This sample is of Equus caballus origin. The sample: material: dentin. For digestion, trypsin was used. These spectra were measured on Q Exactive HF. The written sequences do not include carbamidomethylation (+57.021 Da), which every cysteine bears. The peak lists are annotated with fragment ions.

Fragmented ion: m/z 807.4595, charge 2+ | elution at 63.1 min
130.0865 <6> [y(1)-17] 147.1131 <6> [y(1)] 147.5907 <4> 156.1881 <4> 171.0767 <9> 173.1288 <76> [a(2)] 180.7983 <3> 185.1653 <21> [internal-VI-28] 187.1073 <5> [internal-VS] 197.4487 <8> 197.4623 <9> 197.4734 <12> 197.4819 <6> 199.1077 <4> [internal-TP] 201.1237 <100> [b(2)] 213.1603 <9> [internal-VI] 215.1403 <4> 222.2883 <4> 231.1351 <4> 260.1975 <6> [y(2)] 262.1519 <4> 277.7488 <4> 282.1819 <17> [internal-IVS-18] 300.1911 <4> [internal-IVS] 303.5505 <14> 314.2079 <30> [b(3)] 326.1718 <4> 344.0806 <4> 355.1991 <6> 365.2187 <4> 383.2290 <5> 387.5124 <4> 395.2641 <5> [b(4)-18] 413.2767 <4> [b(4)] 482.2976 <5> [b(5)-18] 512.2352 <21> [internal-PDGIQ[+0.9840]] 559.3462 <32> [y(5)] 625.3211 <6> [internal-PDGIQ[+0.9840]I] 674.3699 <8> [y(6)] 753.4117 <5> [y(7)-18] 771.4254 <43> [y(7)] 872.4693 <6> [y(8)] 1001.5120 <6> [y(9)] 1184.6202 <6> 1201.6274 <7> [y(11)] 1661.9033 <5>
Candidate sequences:
1) TVIVSIETPDGIQ[+0.9840]IK, probability 95%
Modified residues: deamidation on Q13
Molecular formula: C72H124N16O25
Calculated monoisotopic mass: 1612.8924 Da
Intensity explained: 77%
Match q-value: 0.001
Protein: Complement C3 (C3, A0A9L0RG95)
Residues: 235-249